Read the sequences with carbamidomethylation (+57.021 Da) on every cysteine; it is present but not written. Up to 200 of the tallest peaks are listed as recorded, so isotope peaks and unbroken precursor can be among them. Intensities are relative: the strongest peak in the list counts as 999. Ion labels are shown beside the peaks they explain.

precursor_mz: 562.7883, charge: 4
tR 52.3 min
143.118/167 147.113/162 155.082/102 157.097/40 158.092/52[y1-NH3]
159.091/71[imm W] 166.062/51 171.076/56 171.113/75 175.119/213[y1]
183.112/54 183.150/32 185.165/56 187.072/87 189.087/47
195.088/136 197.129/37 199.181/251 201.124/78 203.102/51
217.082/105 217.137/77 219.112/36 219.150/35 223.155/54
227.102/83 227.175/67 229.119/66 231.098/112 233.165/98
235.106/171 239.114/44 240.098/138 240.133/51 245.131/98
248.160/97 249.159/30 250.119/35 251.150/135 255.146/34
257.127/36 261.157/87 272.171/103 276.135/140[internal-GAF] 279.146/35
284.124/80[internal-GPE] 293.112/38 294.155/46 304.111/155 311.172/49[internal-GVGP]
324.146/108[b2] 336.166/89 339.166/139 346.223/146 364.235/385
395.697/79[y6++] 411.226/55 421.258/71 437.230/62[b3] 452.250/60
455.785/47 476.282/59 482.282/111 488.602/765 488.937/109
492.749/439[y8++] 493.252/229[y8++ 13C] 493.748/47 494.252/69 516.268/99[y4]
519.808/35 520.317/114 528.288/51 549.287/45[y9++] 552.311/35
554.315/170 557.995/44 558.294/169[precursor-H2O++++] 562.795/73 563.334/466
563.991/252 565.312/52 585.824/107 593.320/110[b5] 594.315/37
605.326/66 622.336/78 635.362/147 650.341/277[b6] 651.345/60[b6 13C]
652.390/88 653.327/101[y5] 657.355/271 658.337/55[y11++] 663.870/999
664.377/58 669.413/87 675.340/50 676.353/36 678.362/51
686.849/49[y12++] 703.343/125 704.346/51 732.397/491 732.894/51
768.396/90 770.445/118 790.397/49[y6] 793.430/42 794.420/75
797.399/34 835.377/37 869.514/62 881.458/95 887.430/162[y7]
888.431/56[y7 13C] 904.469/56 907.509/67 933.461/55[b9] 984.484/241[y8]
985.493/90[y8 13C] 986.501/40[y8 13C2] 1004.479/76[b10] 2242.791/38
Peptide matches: {"WHLGVGPEGAFLPPHHGFHR": "near certain, 99%"}
Modified residues: none; Calculated monoisotopic mass: 2247.1239 Da; Precursor error: +0.1 ppm; Share of listed intensity explained: 24%; Species: Bos taurus; Neutral mass: 2247.124 Da

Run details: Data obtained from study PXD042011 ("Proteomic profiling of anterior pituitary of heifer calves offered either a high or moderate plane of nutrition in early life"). The sample was sourced from Bos taurus. Sample conditions: material: anterior pituitary; time: 21 weeks of age. The digestion used trypsin. Which instrument and fragmentation? Q Exactive HF and HCD.